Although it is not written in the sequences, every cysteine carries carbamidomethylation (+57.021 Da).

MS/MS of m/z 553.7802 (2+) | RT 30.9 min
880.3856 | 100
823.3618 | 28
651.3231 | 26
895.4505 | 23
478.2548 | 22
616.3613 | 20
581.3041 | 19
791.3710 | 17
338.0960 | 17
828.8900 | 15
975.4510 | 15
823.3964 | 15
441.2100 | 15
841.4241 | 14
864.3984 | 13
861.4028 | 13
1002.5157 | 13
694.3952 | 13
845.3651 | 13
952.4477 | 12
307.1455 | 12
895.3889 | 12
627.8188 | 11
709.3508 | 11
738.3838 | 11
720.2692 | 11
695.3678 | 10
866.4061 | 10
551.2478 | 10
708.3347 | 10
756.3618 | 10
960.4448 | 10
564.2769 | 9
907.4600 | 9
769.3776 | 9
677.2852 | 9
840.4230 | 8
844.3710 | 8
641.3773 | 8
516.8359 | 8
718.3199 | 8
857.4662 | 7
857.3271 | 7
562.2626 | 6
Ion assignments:
307.15 y2 +CK
564.28 y5 +SLG
651.32 y6 +S
708.33 y7 +G
823.36 y8 +D
880.39 y9 +G
960.44 b10
975.45 y10-H2O
Leading candidate: LLGDGSSLGCK
Match confidence: 99%
Alternative assignments: none close
Formula: C45H79N13O17S
Calculated monoisotopic mass: 1105.5438 Da
Matched intensity: 32%
Bonds covered: 7 of 10
Precursor neutral mass: 1105.546 Da

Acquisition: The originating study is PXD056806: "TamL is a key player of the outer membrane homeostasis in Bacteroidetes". Sample: Flavobacterium johnsoniae. Proteolytic enzyme: trypsin. For these measurements the instrument was timsTOF Pro.